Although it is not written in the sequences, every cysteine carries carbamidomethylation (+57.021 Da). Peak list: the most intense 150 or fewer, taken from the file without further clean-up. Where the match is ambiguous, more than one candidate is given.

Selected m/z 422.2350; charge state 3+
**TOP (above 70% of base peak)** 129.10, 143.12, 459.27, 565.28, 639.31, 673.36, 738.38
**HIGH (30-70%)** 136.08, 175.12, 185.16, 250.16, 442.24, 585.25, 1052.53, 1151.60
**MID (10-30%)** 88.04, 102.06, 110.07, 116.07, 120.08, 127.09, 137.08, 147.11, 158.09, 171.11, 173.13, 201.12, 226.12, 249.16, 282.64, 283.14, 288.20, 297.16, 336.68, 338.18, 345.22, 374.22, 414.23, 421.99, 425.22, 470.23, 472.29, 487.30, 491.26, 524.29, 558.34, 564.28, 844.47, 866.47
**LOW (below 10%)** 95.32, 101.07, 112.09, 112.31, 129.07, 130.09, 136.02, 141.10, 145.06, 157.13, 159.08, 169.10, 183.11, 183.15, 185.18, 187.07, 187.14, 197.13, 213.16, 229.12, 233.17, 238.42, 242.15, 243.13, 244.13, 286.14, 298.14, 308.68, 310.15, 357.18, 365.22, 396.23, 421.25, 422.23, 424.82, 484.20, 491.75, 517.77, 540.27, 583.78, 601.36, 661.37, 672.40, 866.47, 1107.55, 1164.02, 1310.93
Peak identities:
y5	639.31
y6	738.38
a2	185.16
imm(Y)	136.08
y1	175.12
y9	1052.53
y10	1151.60
y7	866.47
y4	524.29
y3	425.22
y1-NH3	158.09
imm(D)	88.04
imm(Y) iso1	137.08
y8++	491.26
VAD internal	286.14
imm(R-NH3)	112.09
b2	213.16
y9-H2O++	517.77
Match: IVADKVDVYSR - very high, 98%
Elemental formula: C56H93N15O18; Theoretical neutral mass: 1263.6823 Da; Bond coverage: 9 of 10; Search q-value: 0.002; Measured neutral mass: 1263.683 Da; Peptide ends: one end was not made by the enzyme

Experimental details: Sample organism: Pseudomonas aeruginosa BWHPSA046. Sample conditions: strain: PAO1; material: total cell lysate; extract: streptavidin enrichment of desthiobiotin-clicked proteins. The digesting enzyme was trypsin. Instrument of acquisition: Q Exactive Plus. Charge deconvolution was applied to those fragments whose charge was readable.